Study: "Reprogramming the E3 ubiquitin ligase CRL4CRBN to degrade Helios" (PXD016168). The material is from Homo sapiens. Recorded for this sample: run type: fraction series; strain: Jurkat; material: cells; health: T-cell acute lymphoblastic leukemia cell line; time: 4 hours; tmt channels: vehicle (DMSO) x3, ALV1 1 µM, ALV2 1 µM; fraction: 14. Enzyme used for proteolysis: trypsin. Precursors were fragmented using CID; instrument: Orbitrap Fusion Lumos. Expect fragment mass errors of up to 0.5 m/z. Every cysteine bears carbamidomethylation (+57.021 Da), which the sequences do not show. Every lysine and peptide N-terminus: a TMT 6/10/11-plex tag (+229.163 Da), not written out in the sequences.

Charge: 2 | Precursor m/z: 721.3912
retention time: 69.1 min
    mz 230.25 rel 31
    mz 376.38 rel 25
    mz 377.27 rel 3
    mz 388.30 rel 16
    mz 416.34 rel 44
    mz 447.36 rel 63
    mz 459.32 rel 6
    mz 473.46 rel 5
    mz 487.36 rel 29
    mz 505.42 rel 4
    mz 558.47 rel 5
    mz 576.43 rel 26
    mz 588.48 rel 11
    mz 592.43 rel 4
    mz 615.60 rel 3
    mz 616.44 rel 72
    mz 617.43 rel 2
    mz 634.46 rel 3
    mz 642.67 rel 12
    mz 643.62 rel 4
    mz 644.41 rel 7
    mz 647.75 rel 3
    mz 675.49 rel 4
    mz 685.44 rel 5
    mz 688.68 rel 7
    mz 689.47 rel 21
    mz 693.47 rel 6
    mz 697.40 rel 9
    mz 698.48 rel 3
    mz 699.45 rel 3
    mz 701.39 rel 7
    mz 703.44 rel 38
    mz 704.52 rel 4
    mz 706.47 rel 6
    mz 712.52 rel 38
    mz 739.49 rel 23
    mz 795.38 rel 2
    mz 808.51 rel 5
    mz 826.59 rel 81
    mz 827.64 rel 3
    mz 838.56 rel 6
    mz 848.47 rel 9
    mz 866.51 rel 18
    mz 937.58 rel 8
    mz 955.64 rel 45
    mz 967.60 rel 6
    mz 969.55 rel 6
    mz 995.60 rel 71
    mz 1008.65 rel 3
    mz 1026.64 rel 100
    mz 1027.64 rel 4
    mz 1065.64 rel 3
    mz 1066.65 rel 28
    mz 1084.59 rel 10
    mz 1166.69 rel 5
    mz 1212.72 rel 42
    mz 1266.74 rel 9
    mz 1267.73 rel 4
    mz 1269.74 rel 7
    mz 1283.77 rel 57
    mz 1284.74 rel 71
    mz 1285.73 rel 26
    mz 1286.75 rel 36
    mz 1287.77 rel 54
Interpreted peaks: y1 +K (376.38), y2 +A (447.36), y3 +E (576.43), y4 +Y (739.49), y5 +S (826.59), y6 +E (955.64), y7 +A (1026.64), b1 +W (416.34), b2 +A (487.36), b3 +E (616.44), b4 +S (703.44), b5 +Y (866.51), b6 +E (995.60), b7 +A (1066.65), y3-H2O (558.47), y5-H2O (808.51), y6-H2O (937.58), y7-H2O (1008.65), b4-H2O (685.44), b5-H2O (848.47), a1 (388.30), a2 (459.32), a3 (588.48), a4 (675.49), a5 (838.56), a6 (967.60), precursor-H2O 2+ (712.52), y1 M+1 (377.27), b3 M+1 (617.43), b4 M+1 (704.52), y5 M+1 (827.64), y7 M+1 (1027.64)
Hits:
  WAESYEAK (prob. 99%)
Calculated monoisotopic mass: 1440.7655 Da | Precursor error: +1.6 ppm | Intensity explained: 63% | Measured neutral mass: 1440.768 Da